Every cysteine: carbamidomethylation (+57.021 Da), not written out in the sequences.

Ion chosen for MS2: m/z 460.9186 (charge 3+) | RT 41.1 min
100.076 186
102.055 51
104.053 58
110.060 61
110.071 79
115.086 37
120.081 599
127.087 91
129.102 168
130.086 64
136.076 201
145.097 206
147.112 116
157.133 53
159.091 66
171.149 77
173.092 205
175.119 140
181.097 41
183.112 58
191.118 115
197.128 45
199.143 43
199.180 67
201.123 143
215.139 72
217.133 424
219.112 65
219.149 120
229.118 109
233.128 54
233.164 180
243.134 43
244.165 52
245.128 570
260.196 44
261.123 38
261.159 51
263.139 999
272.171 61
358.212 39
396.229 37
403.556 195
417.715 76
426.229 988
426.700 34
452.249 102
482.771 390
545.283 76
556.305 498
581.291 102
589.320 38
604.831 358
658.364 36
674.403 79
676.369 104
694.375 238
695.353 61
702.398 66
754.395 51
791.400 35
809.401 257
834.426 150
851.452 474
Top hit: ATPFIPYYRPR
Reliability: confident, 99%
Mods: none
Molecular formula: C67H97N17O15
Calculated monoisotopic mass: 1379.7350 Da
Bond coverage: 7 of 10
Observed mass: 1379.734 Da
Ions assigned: [(175.119, "y1"), (272.171, "y2"), (754.395, "y5"), (851.452, "y6"), (426.229, "y6++"), (482.771, "y7++"), (556.305, "y8++"), (604.831, "y9++"), (403.556, "y9+++"), (173.092, "b2"), (834.426, "y6-NH3"), (417.715, "y6-NH3++"), (145.097, "a2"), (217.133, "internal PF-CO"), (233.128, "internal PY-CO"), (233.164, "internal FI-CO"), (245.128, "internal PF"), (261.123, "internal PY"), (261.159, "internal FI"), (358.212, "internal PFI"), (120.081, "Imm-F"), (136.076, "Imm-Y")]

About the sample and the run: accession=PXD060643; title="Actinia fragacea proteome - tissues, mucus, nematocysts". Sample organism: Actinia fragacea. The sample: extract: SDT buffer protein extract, trypsin digest. enzyme=trypsin. Instrument: Q Exactive HF.